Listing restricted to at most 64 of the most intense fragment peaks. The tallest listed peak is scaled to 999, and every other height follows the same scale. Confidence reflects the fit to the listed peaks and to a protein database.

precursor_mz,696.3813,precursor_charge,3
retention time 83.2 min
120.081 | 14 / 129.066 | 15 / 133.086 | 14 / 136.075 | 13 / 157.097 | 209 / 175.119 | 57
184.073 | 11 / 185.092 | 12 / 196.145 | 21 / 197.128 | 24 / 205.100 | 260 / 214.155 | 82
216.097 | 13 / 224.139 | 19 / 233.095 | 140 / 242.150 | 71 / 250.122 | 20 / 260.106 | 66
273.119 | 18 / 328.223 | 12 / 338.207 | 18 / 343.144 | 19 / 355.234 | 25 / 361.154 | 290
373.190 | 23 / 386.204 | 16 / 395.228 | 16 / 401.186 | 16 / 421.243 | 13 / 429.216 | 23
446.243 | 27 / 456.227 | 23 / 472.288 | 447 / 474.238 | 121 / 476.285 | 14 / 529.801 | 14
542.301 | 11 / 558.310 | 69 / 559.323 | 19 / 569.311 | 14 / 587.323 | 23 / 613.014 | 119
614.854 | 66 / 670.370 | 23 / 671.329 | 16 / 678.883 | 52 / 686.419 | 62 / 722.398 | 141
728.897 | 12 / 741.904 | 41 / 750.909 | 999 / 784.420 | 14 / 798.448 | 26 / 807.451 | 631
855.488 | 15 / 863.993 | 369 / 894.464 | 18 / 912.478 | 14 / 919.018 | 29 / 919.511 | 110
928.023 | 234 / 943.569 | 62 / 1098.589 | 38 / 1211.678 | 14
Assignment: TMQLLGSQIGDTRPISLTR (99%)
Modified residues: none
Formula: C88H155N27O29S
Error: +0.8 ppm
Matched intensity: 88%
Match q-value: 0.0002
Taxon: Phaffia rhodozyma
Precursor neutral mass: 2086.122 Da
Order not shown by the fragments: T1-M2, T12-R13, P14-I15, S16-T18
Ions assigned: y1 (175.119), y4 (476.285), y6 (686.419), y8 (943.569), y8++ (472.288), y9++ (529.801), y10++ (558.310), y11++ (614.854), y12++ (678.883), y13++ (722.398), y14++ (750.909), y15++ (807.451), y16++ (863.993), y17++ (928.023), b2 (233.095), b3 (361.154), b4 (474.238), b5 (587.323), y10-NH3 (1098.589), y11-NH3 (1211.678), y12-NH3++ (670.370), y14-H2O++ (741.904), y15-H2O++ (798.448), y16-NH3++ (855.488), y17-H2O++ (919.018), y17-NH3++ (919.511), b3-H2O (343.144), b4-H2O (456.227), b5-H2O (569.311), a2 (205.100), a4 (446.243), a5 (559.323), int. QL-CO (214.155), int. SQ (216.097), int. QL (242.150), int. MQ (260.106), int. GSQ (273.119), int. QLL (355.234), int. MQL (373.190), int. LGSQ (386.204)

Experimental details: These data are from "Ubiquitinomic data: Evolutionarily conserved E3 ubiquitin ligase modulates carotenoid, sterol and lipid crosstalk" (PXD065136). Organism: Phaffia rhodozyma. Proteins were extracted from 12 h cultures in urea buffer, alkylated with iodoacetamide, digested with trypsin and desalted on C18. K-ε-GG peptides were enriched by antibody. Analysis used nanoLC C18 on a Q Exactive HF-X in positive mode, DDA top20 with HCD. Sample conditions: strain: CBS 6938; genotype: wild type; material: cells; time: 12 h culture; extract: K-ε-GG ubiquitin remnant peptide enrichment. Digest: trypsin. Fragmentation: HCD; instrument: Q Exactive HF-X.